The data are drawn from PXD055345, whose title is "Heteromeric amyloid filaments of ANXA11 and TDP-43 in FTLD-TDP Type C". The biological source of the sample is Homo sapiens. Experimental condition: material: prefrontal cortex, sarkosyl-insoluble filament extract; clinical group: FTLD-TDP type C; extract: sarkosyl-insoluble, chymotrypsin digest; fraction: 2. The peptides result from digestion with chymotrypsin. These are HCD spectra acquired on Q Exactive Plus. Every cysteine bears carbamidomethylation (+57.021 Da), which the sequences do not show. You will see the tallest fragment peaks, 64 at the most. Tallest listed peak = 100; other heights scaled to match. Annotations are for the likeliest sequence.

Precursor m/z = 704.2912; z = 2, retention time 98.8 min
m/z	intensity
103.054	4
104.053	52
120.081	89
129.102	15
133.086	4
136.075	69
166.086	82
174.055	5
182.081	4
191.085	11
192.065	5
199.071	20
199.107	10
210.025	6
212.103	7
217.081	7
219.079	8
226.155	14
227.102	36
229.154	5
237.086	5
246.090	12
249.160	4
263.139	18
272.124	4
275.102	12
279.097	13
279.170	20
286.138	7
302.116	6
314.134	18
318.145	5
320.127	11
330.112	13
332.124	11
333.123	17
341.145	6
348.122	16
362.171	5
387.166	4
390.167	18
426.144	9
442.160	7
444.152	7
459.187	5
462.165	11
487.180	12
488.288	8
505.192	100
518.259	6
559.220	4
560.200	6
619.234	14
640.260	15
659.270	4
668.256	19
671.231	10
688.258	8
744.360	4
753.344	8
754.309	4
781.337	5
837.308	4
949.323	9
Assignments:
104.05,imm. M
120.08,imm. F
136.08,imm. Y
166.09,y1
191.09,int SM-CO
199.07,b2-H2O
199.11,int PE-CO
212.10,int NP
217.08,b2
219.08,int SM
227.10,int PE
246.09,int MN
279.10,int YD
279.17,y2
320.13,a3
330.11,b3-H2O
333.12,int SMN
341.15,int NPE
348.12,b3
390.17,int PEY
442.16,int YDY
444.15,b4-H2O
462.17,b4
505.19,int PEYD
559.22,b5
668.26,int PEYDY
671.23,b6-NH3
688.26,b6
781.34,int PEYDYL
949.32,b8-NH3
Candidate: (+42.01)-SSMNPEYDYLF, 99%
Modifications: acetylation on the N-terminus
Formula: C64H86N12O22S
Intensity explained: 73%
Cleavages seen: 7 of 10
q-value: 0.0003
From protein: Ras-related protein Rab-1A (RAB1A, P62820)
Position in protein: 2-12
Species: Homo sapiens
Measured neutral mass: 1406.568 Da
Stretches of unproven order: S1-S2, Y7-Y9